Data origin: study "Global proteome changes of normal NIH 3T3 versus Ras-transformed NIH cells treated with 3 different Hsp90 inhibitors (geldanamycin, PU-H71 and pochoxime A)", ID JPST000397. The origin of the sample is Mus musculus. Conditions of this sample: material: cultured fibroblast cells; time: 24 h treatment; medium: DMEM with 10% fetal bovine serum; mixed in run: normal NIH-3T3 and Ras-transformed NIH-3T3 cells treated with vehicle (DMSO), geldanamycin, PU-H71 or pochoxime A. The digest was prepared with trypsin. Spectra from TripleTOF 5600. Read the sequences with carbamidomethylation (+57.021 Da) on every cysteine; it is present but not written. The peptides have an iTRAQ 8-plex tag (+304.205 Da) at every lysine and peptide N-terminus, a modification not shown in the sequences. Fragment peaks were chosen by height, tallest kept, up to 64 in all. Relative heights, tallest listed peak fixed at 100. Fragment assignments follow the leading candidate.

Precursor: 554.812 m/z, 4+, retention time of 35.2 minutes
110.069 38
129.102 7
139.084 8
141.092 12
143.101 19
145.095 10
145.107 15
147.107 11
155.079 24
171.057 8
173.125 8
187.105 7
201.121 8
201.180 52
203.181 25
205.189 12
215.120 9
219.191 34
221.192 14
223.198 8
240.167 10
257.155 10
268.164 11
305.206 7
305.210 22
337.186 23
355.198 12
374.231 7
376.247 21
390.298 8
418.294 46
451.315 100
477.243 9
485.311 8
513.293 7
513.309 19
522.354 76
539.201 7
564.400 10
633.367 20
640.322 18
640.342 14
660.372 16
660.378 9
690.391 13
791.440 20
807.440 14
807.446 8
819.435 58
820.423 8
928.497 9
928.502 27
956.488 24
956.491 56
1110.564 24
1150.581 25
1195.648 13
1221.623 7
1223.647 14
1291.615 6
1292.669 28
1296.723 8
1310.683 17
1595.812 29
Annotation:
110.07	imm. H
257.16	b2(2+)
305.21	tag ion
376.25	b1
451.32	y1
485.31	a2
513.31	b2
564.40	y2
660.38	b3
807.45	b4
1150.58	b7
1221.62	b8
Best match: AHFFVEDATTASALK (prob. 0.99)
Chemical formula: C87[13C]14H158N24[15N]2O29
Monoisotopic mass: 2215.2098 Da
Matched intensity: 23%
Measured neutral mass: 2215.219 Da
Order not fixed by the main ion series: V5-D7, T9-A13